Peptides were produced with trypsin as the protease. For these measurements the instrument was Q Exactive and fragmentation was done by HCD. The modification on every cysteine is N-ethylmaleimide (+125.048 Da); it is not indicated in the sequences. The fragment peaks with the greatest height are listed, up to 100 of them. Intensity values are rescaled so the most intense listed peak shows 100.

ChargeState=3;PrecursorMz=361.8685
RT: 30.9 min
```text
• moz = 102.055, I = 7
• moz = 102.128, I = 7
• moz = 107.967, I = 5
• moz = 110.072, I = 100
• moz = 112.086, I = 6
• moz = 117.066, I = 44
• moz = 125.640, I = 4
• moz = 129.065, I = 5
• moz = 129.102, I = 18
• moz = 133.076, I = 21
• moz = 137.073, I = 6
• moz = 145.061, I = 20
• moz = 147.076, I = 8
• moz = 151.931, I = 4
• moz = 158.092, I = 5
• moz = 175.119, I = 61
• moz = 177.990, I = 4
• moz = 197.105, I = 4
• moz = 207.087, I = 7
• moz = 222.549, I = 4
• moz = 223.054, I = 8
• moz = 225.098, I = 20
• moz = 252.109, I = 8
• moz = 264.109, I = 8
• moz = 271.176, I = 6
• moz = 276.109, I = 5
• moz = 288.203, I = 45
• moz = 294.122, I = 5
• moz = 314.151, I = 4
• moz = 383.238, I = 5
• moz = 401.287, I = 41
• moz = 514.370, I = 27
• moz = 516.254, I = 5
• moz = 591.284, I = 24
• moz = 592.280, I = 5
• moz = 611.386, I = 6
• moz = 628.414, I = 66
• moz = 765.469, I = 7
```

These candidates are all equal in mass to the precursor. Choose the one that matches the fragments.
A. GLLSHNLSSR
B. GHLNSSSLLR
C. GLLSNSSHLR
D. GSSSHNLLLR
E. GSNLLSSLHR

D = GSSSHNLLLR. Totals of matched b and y ions: 1 for A, 3 for B, 2 for C, 8 for D and 2 for E.

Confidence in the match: near certain
Fragment annotation:
mz,ion
110.072,imm(H)
112.086,imm(R-NH3)
117.066,a2
145.061,b2
158.092,y1-NH3
175.119,y1
197.105,SH-CO internal
207.087,SH-H2O internal
225.098,SH internal
252.109,HN internal
271.176,y2-NH3
288.203,y2
383.238,y6²⁺
401.287,y3
514.370,y4
611.386,y5-NH3
628.414,y5
765.469,y6